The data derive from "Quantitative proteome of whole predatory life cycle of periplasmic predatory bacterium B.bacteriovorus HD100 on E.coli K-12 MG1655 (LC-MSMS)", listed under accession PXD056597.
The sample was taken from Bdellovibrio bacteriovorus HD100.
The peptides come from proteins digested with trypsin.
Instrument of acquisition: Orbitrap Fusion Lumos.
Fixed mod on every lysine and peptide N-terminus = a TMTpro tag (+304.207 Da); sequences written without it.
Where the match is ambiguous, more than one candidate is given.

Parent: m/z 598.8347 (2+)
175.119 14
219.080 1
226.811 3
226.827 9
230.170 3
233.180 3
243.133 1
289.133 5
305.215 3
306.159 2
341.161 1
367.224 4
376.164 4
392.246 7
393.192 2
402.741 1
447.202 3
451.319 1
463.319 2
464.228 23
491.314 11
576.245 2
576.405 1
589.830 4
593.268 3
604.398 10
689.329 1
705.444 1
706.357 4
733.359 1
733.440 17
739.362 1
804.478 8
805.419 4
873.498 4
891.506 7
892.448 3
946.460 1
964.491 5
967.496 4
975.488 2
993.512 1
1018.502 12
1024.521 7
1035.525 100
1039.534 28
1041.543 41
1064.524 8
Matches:
1. SVIEASMR (confidence 99%)
Elemental formula: C44[13C]7H90N12[15N]2O16S
Observed mass: 1195.655 Da
Order not fixed by the main ion series: none
Labelled peaks: y1 at 175.12 | y2-NH3 at 289.13 | whole tag at 305.22 | y2 at 306.16 | y3-NH3 at 376.16 | b1 at 392.25 | y3 at 393.19 | y4-NH3 at 447.20 | a2 at 463.32 | y4 at 464.23 | b2 at 491.31 | y5-NH3 at 576.25 | a3 at 576.41 | parent-H2O 2+ at 589.83 | y5 at 593.27 | b3 at 604.40 | y6-NH3 at 689.33 | a4 at 705.44 | y6 at 706.36 | b4 at 733.44 | b5 at 804.48 | y7 at 805.42 | b6-H2O at 873.50 | b6 at 891.51